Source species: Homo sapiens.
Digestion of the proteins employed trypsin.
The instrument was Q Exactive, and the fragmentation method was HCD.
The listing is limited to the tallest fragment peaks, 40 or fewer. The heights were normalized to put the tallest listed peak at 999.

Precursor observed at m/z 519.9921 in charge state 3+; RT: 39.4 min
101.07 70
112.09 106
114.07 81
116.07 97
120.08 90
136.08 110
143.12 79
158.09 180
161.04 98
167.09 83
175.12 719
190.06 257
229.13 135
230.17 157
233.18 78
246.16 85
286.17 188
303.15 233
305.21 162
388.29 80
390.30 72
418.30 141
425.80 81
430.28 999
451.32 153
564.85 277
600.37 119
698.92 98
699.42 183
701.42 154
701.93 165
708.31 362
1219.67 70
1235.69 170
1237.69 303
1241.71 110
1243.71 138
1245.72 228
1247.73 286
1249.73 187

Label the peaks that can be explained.
  430.28 y4
  175.12 y1
  564.85 b4++
  158.09 y1-NH3
  305.21 intact tag
  418.30 b1
  229.13 y2-NH3
  600.37 b5++
  136.08 immonium Y
  112.09 immonium R-NH3
  246.16 y2
  425.80 b2++
  390.30 a1

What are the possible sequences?
(tmtpro)-IK(tmtpro)YDAIAR
Estimated confidence: 0.99

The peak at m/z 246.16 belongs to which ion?
The identity of the m/z 246.16 peak is y2: the last 2 residues (AR), charge 1+.